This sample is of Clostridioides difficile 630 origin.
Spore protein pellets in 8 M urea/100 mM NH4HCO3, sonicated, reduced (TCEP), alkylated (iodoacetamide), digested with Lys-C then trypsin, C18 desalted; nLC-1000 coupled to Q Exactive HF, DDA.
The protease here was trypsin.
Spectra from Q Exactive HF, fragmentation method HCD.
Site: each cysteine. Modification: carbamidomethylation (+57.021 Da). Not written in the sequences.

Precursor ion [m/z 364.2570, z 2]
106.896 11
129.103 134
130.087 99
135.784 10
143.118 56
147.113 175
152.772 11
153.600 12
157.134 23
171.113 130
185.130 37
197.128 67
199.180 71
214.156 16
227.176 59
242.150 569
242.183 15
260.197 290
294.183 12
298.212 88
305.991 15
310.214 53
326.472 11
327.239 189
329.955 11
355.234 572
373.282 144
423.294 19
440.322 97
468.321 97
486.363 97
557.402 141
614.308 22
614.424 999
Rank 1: IGALLIK [confident]
Modified residues: none
Chemical formula: C35H66N8O8
Monoisotopic mass: 726.5004 Da
Intensity explained: 94%
Backbone bonds with an ion: 6 of 6
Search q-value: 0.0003
From protein: Phosphate acyltransferase (plsX, Q18B41)
Organism: Clostridioides difficile
Residues whose order the peaks leave open: none
Fragment matches: 614.42 (y6) | 355.23 (b4) | 242.15 (b3) | 260.20 (y2) | 327.24 (a4) | 147.11 (y1) | 373.28 (y3) | 557.40 (y5) | 129.10 (y1-H2O) | 171.11 (b2) | 130.09 (y1-NH3) | 468.32 (b5) | 486.36 (y4) | 440.32 (a5) | 298.21 (ALL internal) | 199.18 (LL-CO internal) | 227.18 (LL internal) | 143.12 (a2) | 185.13 (AL internal) | 157.13 (AL-CO internal) | 214.16 (a3)